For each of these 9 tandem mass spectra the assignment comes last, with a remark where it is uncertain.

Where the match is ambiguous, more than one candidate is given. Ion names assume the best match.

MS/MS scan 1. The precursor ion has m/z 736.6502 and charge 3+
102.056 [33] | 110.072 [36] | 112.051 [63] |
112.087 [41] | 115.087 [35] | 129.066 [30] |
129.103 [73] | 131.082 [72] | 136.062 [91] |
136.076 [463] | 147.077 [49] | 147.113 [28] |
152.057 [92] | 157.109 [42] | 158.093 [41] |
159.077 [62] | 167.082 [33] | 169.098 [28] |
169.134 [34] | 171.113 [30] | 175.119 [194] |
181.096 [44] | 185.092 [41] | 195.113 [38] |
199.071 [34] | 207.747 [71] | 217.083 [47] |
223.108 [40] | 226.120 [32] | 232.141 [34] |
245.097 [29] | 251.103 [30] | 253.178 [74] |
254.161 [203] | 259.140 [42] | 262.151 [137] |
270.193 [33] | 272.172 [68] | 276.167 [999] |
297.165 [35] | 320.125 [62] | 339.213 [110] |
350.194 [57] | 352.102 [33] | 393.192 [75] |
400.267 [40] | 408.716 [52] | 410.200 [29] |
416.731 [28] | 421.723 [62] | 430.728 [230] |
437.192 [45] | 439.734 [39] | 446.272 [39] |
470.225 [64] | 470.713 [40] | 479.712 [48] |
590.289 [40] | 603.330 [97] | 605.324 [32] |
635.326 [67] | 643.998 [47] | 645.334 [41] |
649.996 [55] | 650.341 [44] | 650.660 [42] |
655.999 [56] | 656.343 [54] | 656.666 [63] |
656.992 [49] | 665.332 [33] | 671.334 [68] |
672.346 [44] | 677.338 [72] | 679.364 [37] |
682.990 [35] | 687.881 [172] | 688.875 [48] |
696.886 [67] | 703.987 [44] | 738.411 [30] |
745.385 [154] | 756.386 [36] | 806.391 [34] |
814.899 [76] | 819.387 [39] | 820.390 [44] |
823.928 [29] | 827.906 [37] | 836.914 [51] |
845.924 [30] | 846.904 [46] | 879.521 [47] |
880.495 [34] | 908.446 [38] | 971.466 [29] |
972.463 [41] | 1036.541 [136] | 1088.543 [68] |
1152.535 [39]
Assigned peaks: 112.09 imm. R-NH3, 136.08 imm. Y, 157.11 y1-H2O, 158.09 y1-NH3, 175.12 y1, 254.16 b2, 259.14 y2-NH3, 276.17 y2, 297.17 b5-H3PO4²⁺, 350.19 b3-H2O, 470.23 internal PGSLD, 479.71 b8-H3PO4²⁺, 703.99 parent-H3PO4³⁺, 745.39 y7, 908.45 y8, 1088.54 y10-CH4SO, 1152.54 y10
Possible identities:
1. RPNS[Phospho]RPTS[Phospho]PM[Oxidation]YPGSLDTR, likely
2. RPNSRPT[Phospho]S[Phospho]PM[Oxidation]YPGSLDTR, long shot
3. RPNS[Phospho]RPT[Phospho]SPM[Oxidation]YPGSLDTR, long shot
The site of the modification is ambiguous.
Protein match: Triacylglycerol lipase (NCU02148, Q7SER8) | Position in protein: 552-569

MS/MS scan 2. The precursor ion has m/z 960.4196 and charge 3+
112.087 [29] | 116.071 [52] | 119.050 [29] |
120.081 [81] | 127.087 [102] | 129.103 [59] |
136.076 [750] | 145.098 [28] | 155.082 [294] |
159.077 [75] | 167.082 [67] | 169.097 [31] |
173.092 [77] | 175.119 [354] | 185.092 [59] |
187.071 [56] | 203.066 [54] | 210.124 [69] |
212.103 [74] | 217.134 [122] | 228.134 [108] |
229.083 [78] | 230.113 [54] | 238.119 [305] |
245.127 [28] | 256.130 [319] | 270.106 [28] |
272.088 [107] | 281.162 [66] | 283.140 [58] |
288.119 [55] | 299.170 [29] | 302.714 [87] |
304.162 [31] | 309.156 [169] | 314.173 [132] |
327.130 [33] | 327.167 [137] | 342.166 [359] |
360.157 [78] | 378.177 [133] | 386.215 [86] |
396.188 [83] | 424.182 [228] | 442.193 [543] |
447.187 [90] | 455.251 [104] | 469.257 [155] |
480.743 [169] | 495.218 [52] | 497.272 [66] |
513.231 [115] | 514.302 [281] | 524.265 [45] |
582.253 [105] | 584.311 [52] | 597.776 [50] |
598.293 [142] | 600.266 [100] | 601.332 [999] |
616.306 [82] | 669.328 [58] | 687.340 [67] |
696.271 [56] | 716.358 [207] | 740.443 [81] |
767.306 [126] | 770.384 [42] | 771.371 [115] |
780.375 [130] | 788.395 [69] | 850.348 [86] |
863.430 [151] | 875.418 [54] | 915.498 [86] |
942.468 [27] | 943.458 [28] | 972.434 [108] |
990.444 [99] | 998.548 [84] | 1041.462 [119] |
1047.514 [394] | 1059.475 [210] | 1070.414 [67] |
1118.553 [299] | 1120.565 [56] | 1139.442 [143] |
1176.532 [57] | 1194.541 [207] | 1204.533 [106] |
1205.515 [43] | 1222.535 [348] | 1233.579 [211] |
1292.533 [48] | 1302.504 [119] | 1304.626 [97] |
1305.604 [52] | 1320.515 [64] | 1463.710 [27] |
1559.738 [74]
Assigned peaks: 112.09 imm. R-NH3, 120.08 imm. F, 127.09 internal PG-CO, 136.08 imm. Y, 145.10 internal AT-CO, 155.08 internal PG, 159.08 internal GT, 167.08 internal SP-H2O, 173.09 internal AT, 175.12 y1, 185.09 internal SP, 187.07 internal AD, 203.07 internal SD, 212.10 internal TQ-H2O, 217.13 internal PF-CO, 230.11 internal TQ, 238.12 internal PGT-H2O, 245.13 internal PF, 256.13 internal PGT, 288.12 internal TAD, 304.16 y2, 327.17 internal PGTA, 360.16 internal PFD, 386.22 b3, 442.19 internal PGTAD, 447.19 internal SPFD, 469.26 b4-H3PO4, 480.74 y8²⁺, 497.27 y4-NH3, 513.23 internal PGTADA, 514.30 y4, 524.27 y9²⁺, 584.31 y5-NH3, 598.29 b5-H3PO4, 601.33 y5, 669.33 b6-H3PO4, 696.27 b5, 716.36 y6, 767.31 b6, 770.38 b7-H3PO4, 771.37 y15-H2O²⁺, 780.38 y15²⁺, 850.35 b7-H2O, 863.43 y7, 942.47 y8-H2O, 943.46 y8-NH3, 972.43 b9-H3PO4, 1047.51 y9, 1059.48 b10-H3PO4, 1070.41 b9, 1118.55 y10, 1139.44 b10-H2O, 1222.54 b11-H3PO4, 1233.58 y11, 1302.50 b11-H2O, 1304.63 y12, 1320.52 b11, 1559.74 y15
Possible identities:
1. RTQT[Phospho]EATSDSYPGTADASPFDSPLER, toss-up
2. RTQTEATS[Phospho]DSYPGTADASPFDSPLER, long shot
3. RT[Phospho]QTEATSDSYPGTADASPFDSPLER, long shot
4. RTQTEATSDS[Phospho]YPGTADASPFDSPLER, long shot
The site of the modification is ambiguous.
Protein match: Delta-12 fatty acid desaturase (ods, Q7S463) | Position in protein: 18-43

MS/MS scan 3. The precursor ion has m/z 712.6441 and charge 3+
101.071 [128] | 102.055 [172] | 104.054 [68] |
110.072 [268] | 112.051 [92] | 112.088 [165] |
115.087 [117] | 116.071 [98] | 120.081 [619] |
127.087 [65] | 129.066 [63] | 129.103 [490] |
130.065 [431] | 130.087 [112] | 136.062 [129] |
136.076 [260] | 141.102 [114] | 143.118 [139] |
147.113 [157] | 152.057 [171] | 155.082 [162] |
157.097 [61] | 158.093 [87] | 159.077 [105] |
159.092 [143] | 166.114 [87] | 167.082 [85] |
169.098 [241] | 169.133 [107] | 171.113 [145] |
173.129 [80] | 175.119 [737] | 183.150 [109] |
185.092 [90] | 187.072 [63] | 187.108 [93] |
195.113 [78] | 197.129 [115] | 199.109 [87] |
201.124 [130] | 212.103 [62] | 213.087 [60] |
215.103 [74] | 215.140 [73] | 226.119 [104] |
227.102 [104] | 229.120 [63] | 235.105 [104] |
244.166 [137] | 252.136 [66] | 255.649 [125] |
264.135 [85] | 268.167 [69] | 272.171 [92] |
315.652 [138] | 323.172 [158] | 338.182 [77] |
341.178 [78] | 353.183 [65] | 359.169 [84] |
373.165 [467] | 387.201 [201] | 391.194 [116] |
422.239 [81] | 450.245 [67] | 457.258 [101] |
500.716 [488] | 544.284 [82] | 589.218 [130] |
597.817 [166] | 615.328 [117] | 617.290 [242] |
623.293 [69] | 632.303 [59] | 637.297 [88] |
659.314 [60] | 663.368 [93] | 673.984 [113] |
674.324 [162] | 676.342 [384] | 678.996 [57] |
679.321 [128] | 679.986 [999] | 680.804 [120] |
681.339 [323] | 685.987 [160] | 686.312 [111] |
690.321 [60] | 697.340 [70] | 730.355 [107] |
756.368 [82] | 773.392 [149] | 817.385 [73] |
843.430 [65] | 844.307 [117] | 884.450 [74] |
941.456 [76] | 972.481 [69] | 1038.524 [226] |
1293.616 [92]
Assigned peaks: 102.06 imm. E, 112.09 imm. R-NH3, 158.09 y1-NH3, 159.09 imm. W, 175.12 y1, 226.12 internal GPA, 252.14 internal PGP, 268.17 internal PAV, 315.65 b5²⁺, 323.17 internal PGPA, 359.17 b3, 373.17 b6²⁺, 391.19 y3, 422.24 internal PGPAV, 500.72 b8-H3PO4²⁺, 617.29 y5, 679.99 parent-H3PO4³⁺, 884.45 y8, 1038.52 y10, 1293.62 y12-H3PO4
Possible identities:
1. RSDRDDWS[Phospho]PGPAVPESER, near certain
PTMs: phosphorylation on S8 | Precursor mass error: +1.7 ppm | Explained intensity: 32% | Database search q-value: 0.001 | Protein match: Spo76 protein (NCU00424, Q7RVP8) | Position in protein: 1322-1339 | Order not fixed by the main ion series: R1-D3, R4-D5, W7-S8, P9-G10, P11-V13, P14-E15, S16-E17

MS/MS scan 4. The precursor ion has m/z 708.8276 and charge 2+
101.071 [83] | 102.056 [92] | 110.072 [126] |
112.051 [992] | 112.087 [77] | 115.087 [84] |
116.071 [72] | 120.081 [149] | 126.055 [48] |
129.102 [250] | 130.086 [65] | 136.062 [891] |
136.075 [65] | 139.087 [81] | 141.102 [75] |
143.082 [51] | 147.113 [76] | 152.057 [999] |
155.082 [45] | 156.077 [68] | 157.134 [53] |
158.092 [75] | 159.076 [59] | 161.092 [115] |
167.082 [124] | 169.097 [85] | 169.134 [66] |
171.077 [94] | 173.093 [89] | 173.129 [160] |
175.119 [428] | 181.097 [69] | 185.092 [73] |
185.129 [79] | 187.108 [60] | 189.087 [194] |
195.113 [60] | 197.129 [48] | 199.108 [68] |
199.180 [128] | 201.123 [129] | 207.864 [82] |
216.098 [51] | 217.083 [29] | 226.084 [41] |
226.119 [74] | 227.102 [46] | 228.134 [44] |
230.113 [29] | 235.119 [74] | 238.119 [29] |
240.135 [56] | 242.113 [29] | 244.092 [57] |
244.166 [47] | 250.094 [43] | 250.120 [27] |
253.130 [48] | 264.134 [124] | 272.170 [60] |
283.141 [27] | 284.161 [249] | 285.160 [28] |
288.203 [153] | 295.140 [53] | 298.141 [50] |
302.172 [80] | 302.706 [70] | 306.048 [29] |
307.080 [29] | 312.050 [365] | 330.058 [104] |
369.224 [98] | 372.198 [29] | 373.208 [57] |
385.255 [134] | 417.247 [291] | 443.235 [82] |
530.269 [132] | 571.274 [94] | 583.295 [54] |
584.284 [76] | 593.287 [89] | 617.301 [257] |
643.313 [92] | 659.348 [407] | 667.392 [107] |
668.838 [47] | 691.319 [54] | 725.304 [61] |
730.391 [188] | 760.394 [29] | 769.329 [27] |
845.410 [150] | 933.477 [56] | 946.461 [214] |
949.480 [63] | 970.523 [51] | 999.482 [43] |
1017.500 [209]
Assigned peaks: 101.07 imm. Q, 112.09 imm. R-NH3, 158.09 y1-NH3, 161.09 a2, 171.08 b2-H2O, 175.12 y1, 189.09 b2, 284.16 b3-H2O, 302.17 b3, 372.20 y3-H3PO4, 373.21 b4, 443.24 y4-H3PO4, 530.27 y5-H3PO4, 571.27 b6-H2O, 617.30 y6-H3PO4, 730.39 y7-H3PO4, 845.41 y8-H3PO4, 946.46 y9-H3PO4, 1017.50 y10-H3PO4
Possible identities:
1. TSIATDLSSAQS[Phospho]R, very likely
2. TSIATDLSS[Phospho]AQSR, long shot
The site of the modification is ambiguous.
PTMs: phosphorylation on S12 | Precursor mass error: +8.0 ppm | Explained intensity: 23% | Protein match: Integral membrane channel protein (NCU08283, Q7S8B0) | Position in protein: 277-289 | Order not fixed by the main ion series: T1-S2, T5-S12

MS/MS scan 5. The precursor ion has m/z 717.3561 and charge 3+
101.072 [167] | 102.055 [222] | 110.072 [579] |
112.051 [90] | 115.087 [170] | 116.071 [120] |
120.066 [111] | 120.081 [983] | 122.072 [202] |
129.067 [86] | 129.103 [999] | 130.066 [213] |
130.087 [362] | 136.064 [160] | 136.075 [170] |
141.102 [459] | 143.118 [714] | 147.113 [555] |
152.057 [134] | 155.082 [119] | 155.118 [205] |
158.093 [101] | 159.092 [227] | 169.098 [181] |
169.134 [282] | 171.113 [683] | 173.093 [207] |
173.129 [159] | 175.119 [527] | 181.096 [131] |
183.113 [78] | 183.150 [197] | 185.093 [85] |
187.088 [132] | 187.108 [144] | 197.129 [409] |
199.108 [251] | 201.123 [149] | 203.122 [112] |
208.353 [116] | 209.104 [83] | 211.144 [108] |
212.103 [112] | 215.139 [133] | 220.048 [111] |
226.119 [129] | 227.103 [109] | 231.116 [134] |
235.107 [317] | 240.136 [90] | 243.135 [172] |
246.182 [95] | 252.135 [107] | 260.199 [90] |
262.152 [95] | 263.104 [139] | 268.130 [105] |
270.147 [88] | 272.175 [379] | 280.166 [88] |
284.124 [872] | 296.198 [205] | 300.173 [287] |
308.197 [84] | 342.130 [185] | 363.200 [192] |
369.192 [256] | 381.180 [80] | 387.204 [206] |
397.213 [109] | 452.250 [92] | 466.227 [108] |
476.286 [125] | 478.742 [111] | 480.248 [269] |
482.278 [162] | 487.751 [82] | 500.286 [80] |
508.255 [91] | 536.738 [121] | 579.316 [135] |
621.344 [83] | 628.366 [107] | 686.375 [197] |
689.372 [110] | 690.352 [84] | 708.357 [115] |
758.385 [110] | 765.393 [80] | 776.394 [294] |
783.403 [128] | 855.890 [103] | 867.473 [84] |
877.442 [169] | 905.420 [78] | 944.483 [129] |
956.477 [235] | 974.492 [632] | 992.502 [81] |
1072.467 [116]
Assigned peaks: 158.09 y1-NH3, 159.09 imm. W, 175.12 y1, 262.15 y2, 272.18 a2, 284.12 internal PAD, 296.20 internal PVV, 300.17 b2, 363.20 y3, 369.19 b3-H2O, 381.18 internal PADP, 387.20 b3, 476.29 y4, 480.25 internal PADPV, 482.28 b4-H2O, 487.75 y10-H3PO4²⁺, 500.29 b4, 536.74 y10²⁺, 579.32 internal PADPVV, 765.39 b7-H2O, 776.39 y8-H3PO4, 783.40 b7, 877.44 y9-H3PO4, 974.49 y10-H3PO4, 1072.47 y10
Possible identities:
1. LWSLPADPVVPTSGS[Phospho]SITSR, toss-up
2. LWSLPADPVVPTSGSS[Phospho]ITSR, long shot
3. LWSLPADPVVPTS[Phospho]GSSITSR, long shot
The site of the modification is ambiguous.
Protein match: WD repeat protein (NCU06039, Q7S4E6) | Position in protein: 303-322

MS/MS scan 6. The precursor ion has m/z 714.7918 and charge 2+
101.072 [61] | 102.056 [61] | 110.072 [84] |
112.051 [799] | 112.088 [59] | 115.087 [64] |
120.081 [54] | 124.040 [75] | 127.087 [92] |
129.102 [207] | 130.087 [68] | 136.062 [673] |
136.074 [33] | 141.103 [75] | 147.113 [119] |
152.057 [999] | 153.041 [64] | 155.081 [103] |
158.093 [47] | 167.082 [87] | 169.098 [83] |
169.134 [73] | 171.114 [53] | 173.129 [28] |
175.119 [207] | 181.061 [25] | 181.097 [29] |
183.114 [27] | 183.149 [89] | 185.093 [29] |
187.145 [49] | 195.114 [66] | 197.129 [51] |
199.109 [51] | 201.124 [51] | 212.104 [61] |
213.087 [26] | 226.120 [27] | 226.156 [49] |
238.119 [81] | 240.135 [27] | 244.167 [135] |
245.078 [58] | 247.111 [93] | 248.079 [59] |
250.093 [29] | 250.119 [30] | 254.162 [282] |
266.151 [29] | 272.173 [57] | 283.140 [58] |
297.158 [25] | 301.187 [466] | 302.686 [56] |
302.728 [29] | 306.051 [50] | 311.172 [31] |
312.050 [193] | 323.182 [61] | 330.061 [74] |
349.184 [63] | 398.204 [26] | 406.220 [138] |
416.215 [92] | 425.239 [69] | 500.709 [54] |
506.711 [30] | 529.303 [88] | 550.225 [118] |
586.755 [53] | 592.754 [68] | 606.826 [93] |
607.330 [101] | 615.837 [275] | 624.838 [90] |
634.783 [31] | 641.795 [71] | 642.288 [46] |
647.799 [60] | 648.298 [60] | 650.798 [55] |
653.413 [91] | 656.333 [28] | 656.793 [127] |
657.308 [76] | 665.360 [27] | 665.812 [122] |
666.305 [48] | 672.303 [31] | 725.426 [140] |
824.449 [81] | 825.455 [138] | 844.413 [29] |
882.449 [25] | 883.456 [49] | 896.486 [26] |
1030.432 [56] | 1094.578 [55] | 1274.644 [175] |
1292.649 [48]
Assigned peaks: 129.10 y1-H2O, 130.09 y1-NH3, 147.11 y1, 226.16 y2-H2O, 244.17 y2, 301.19 y3, 398.20 y4-H2O, 416.22 y4, 529.30 y5, 665.81 parent-H3PO4²⁺, 725.43 y7, 896.49 y9, 1030.43 b10-H3PO4, 1094.58 y11
Possible identities:
1. S[Phospho]S[Phospho]PTGNPVLDGPK, toss-up
2. SS[Phospho]PT[Phospho]GNPVLDGPK, long shot
3. S[Phospho]SPT[Phospho]GNPVLDGPK, long shot
The site of the modification is ambiguous.
Protein match: Cystathionine beta-lyase (NCU00522, Q7SCL5) | Position in protein: 2-14

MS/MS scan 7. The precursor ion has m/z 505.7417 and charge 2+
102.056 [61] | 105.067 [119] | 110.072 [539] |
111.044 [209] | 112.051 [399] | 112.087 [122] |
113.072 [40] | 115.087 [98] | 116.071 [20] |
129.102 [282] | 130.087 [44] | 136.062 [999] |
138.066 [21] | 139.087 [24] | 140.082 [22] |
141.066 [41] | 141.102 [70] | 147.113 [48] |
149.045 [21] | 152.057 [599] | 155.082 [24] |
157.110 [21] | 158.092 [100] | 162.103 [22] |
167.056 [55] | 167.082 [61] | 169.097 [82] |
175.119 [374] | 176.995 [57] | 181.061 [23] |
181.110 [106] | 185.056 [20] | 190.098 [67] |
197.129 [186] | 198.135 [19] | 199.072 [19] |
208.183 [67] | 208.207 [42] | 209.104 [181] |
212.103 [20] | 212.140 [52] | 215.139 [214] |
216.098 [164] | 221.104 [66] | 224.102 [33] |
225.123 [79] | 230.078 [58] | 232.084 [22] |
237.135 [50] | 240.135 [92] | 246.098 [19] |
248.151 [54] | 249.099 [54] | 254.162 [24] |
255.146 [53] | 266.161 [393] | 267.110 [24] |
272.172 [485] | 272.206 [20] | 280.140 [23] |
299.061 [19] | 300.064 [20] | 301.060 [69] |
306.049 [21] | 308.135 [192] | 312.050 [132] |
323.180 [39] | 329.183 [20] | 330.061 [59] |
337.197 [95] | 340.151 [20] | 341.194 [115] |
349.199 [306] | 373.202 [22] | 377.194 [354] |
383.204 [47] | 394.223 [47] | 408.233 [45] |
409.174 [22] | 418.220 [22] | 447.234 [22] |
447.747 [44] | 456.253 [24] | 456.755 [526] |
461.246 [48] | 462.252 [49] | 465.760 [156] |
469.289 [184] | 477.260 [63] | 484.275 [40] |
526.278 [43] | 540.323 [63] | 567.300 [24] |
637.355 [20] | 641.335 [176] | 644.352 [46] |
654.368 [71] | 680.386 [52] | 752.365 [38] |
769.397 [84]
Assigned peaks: 112.09 imm. R-NH3, 157.11 y1-H2O, 158.09 y1-NH3, 175.12 y1, 199.07 b2-NH3, 216.10 b2, 254.16 y2-H2O, 255.15 y2-NH3, 272.17 y2, 329.18 b3, 341.19 y3-H3PO4, 456.76 parent-H3PO4²⁺, 641.34 b6-H3PO4
Possible identities:
1. SQLSRS[Phospho]PR, near certain
PTMs: phosphorylation on S6 | Precursor mass error: -1.7 ppm | Explained intensity: 20% | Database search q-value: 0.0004 | Protein match: Ras guanyl-nucleotide exchange factor RasGEF (NCU01782, Q7RYJ8) | Position in protein: 519-526 | Order not fixed by the main ion series: S1-Q2, S4-S6

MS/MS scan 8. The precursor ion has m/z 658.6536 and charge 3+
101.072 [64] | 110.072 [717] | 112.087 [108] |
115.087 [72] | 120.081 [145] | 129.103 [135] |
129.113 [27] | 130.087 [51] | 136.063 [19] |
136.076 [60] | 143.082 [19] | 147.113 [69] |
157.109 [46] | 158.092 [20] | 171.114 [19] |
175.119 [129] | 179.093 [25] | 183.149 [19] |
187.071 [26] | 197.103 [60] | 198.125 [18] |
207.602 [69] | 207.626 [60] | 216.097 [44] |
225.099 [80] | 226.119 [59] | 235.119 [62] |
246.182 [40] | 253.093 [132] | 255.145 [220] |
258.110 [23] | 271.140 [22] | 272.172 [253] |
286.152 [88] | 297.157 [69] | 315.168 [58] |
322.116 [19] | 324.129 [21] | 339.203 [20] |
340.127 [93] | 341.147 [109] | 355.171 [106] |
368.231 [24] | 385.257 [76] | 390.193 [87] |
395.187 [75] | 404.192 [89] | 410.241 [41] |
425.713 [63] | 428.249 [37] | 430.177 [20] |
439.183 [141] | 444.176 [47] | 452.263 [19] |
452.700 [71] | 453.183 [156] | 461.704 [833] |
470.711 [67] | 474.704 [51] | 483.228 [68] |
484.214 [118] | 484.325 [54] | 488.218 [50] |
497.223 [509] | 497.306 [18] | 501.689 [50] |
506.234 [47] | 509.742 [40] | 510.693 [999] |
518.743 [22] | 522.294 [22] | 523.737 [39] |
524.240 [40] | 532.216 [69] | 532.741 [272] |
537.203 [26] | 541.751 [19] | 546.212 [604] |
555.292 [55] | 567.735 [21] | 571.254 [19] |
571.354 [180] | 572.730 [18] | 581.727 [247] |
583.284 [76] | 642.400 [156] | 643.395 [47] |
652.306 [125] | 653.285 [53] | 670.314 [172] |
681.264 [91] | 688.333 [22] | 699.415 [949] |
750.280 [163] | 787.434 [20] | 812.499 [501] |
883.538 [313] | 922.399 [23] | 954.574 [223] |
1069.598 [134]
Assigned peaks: 110.07 imm. H, 112.09 imm. R-NH3, 115.09 internal AA-CO, 129.11 a1, 143.08 internal AA, 157.11 y1-H2O, 158.09 y1-NH3, 171.11 internal LG, 175.12 y1, 187.07 internal DA, 197.10 internal SH-CO, 216.10 internal GAS, 225.10 internal SH, 253.09 internal HD, 255.15 y2-NH3, 258.11 internal DAA, 272.17 y2, 286.15 b2, 315.17 internal GASV, 322.12 internal SHD-H2O, 324.13 internal HDA, 340.13 internal SHD, 355.17 b3-H3PO4, 368.23 y3-NH3, 385.26 y3, 404.19 b7-H3PO4²⁺, 444.18 b7-H2O²⁺, 453.18 b7²⁺, 461.70 b8-H3PO4²⁺, 484.21 b4-H3PO4, 484.33 y4, 497.22 b9-H3PO4²⁺, 501.69 b8-H2O²⁺, 510.69 b8²⁺, 532.74 b10-H3PO4²⁺, 537.20 b9-H2O²⁺, 546.21 b9²⁺, 571.35 y5, 572.73 b10-H2O²⁺, 581.73 b10²⁺, 583.28 b5-H3PO4, 642.40 y6, 670.31 b6-H3PO4, 681.26 b5, 699.42 y7, 750.28 b6-H2O, 812.50 y8, 883.54 y9, 922.40 b8-H3PO4, 954.57 y10, 1069.60 y11
Possible identities:
1. RES[Phospho]EVSHDAALGASVIPR, near certain
PTMs: phosphorylation on S3 | Precursor mass error: +1.1 ppm | Explained intensity: 79% | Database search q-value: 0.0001 | Protein match: AMP-activated protein kinase glycogen-binding domain-containing protein (NCU06247, Q7SBR0) | Position in protein: 1054-1071 | Order not fixed by the main ion series: R1-E2, S3-V5, S6-H7

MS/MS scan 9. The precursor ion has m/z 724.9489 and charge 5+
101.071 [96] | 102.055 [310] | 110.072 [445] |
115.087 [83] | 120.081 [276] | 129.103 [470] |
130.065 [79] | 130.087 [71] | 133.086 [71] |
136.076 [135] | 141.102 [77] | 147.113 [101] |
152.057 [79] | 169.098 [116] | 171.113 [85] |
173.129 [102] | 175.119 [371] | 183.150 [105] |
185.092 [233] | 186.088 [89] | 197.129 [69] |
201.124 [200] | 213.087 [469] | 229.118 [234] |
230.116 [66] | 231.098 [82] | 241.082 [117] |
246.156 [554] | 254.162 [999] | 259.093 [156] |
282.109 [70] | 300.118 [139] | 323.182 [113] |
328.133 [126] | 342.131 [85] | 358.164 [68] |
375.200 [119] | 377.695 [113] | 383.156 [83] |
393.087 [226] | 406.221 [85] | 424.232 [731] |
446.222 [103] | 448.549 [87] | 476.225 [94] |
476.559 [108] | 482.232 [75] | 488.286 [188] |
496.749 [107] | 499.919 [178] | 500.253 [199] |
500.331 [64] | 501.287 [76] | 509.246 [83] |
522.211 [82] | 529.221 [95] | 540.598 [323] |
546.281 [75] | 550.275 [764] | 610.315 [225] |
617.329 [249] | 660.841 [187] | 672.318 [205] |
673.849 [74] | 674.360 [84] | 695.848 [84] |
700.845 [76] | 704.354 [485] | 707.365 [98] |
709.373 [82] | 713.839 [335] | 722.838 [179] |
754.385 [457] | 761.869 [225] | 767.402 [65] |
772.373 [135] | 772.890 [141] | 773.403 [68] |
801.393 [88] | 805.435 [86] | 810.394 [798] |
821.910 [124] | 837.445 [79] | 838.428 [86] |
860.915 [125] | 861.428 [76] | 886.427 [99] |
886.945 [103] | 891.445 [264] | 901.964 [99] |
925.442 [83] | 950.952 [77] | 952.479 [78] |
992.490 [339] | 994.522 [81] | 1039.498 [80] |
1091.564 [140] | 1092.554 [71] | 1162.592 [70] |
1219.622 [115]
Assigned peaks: 102.06 imm. E, 110.07 imm. H, 171.11 internal AV, 173.13 internal TV-CO, 175.12 y1, 185.09 internal PD-CO, 201.12 internal TV, 213.09 internal PD, 229.12 internal VE, 230.12 internal TGA, 231.10 internal ET, 241.08 internal EE-H2O, 246.16 y2, 254.16 b2, 259.09 internal EE, 282.11 internal PDS-H2O, 300.12 internal PDS, 323.18 b3-H3PO4, 358.16 internal VEE, 375.20 y3, 377.70 y6²⁺, 424.23 b4-H3PO4, 446.22 y7²⁺, 448.55 b12³⁺, 482.23 b13³⁺, 488.29 y4, 496.75 y8²⁺, 501.29 b10-H3PO4²⁺, 522.21 b4, 540.60 y15³⁺, 546.28 y9²⁺, 550.28 b10²⁺, 610.32 y11²⁺, 617.33 y5, 660.84 y12²⁺, 672.32 b12²⁺, 673.85 b13-H3PO4²⁺, 695.85 y13-NH3²⁺, 704.35 y13²⁺, 713.84 b13-H2O²⁺, 722.84 b13²⁺, 754.39 y6, 761.87 y14²⁺, 772.37 b14²⁺, 801.39 y15-H2O²⁺, 810.39 y15²⁺, 821.91 b15²⁺, 837.45 b16-H3PO4²⁺, 860.92 y16²⁺, 886.43 b16²⁺, 891.45 y7, 901.96 b17-H3PO4²⁺, 925.44 y17²⁺, 950.95 b17²⁺, 952.48 b18-H3PO4²⁺, 992.49 y8, 1039.50 y19²⁺, 1091.56 y9, 1162.59 y10, 1219.62 y11
Possible identities:
1. RPS[Phospho]TPGGRPIPM[Oxidation]TVVEETPDSTGAVTHHEIEAR, toss-up
2. RPST[Phospho]PGGRPIPM[Oxidation]TVVEETPDSTGAVTHHEIEAR, toss-up
The site of the modification is ambiguous.
Protein match: Uncharacterized protein (NCU02809, Q7SEK5) | Position in protein: 101-133

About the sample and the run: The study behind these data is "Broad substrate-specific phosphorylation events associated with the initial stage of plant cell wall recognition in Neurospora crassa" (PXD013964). Organism(s): Neurospora crassa. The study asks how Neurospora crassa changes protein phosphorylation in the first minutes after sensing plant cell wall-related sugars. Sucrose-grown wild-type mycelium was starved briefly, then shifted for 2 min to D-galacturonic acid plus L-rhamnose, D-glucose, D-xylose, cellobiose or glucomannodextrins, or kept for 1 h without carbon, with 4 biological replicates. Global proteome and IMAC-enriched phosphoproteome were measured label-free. Mycelia lysed, reduced, alkylated, trypsin digested, C18 desalted; 200 µg peptides enriched for phosphopeptides by Fe3+-NTA IMAC; label-free LC-MS/MS on Q Exactive (HF) for global and phospho-proteome. Cleavage enzyme: trypsin.